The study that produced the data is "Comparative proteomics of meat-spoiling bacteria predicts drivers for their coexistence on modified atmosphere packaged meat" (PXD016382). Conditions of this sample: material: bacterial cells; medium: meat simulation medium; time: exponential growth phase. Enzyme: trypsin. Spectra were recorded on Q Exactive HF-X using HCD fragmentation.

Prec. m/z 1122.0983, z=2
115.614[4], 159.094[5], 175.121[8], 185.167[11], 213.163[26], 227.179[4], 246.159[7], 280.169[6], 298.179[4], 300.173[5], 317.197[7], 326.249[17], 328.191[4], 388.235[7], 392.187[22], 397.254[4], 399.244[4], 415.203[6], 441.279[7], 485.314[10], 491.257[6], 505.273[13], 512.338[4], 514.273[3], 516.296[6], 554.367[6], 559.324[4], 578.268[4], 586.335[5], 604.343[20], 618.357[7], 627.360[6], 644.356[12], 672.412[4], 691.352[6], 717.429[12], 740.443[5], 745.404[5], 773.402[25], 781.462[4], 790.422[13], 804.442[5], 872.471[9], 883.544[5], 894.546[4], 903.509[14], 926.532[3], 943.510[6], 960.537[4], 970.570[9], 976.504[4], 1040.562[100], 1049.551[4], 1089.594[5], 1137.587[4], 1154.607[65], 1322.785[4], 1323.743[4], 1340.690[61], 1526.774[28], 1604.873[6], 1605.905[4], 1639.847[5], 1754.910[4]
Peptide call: VILYDLWWNPAVEQQAAAR
Chance of being right: 0.99
Mods: none | Molecular formula: C105H155N27O28 | Precursor mass error: +12.7 ppm | Explained intensity: 75% | Cleavages seen: 16 of 18 | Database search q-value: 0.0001
Annotated peaks: 175.121 -> y1, 246.159 -> y2, 317.197 -> y3, 388.235 -> y4, 516.296 -> y5, 644.356 -> y6, 773.402 -> y7, 872.471 -> y8, 943.510 -> y9, 1040.562 -> y10, 1154.607 -> y11, 1340.690 -> y12, 1526.774 -> y13, 1639.847 -> y14, 213.163 -> b2, 326.249 -> b3, 604.343 -> b5, 717.429 -> b6, 903.509 -> b7, 1089.594 -> b8, 300.173 -> y3-17, 1137.587 -> y11-17, 586.335 -> b5-18, 185.167 -> a2, 227.179 -> int. IL, 392.187 -> int. LYD, 415.203 -> int. DLW, 505.273 -> int. ILYD, 578.268 -> int. YDLW, 159.094 -> immonium W